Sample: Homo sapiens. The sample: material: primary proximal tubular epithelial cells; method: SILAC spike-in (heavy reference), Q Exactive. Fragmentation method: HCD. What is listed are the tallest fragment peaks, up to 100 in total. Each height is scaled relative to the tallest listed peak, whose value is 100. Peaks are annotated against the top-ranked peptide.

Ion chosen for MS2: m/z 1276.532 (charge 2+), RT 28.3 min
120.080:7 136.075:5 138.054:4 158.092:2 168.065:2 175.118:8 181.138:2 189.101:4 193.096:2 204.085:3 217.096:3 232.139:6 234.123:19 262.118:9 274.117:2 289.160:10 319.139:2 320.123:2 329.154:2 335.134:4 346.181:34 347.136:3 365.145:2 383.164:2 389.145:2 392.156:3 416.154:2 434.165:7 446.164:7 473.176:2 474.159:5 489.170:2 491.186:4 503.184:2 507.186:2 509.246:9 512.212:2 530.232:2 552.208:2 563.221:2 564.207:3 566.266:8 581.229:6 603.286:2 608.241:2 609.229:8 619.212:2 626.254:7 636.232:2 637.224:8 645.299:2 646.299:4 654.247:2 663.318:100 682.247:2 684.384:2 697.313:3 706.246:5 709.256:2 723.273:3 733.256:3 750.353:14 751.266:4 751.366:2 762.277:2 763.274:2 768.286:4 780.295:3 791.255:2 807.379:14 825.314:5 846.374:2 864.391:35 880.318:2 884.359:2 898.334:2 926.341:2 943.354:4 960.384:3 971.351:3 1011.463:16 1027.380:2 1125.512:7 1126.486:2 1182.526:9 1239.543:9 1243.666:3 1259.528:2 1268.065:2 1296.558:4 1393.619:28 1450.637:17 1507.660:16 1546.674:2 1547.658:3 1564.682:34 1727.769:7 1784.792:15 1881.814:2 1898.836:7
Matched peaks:
- y2, 232.14
- y3, 289.16
- y4, 346.18
- y6, 566.27
- y10, 864.39
- y13, 1182.53
- y14, 1239.54
- y15, 1296.56
- y17, 1450.64
- y18, 1507.66
- y19, 1564.68
- b3, 262.12
- b5, 434.17
- b8, 768.29
- y4-NH3, 329.15
- y10-H2O, 846.37
- y19-H2O, 1546.67
- y19-NH3, 1547.66
- b5-H2O, 416.15
- b8-NH3, 751.27
- b10-NH3, 971.35
- b11-H2O, 1027.38
- a3, 234.12
- internal-GNF, 319.14
- internal-FGD, 320.12
- internal-GYN, 335.13
- internal-PGGGN, 383.16
- internal-GYNG, 392.16
- internal-PGGGNF, 530.23
- F immonium, 120.08
- Y immonium, 136.08
Peptide: GFGDGYNGYGGGPGGGNFGGSPGYGGGRG (leaning) / GFGDGYNGGYGGPGGGNFGGSPGYGGGRG (doubtful) / GFGDGYGNYGGGPGGGNFGGSPGYGGGRG (doubtful)
The order of two neighbouring residues is in doubt.
Neutral mass: 2551.049 Da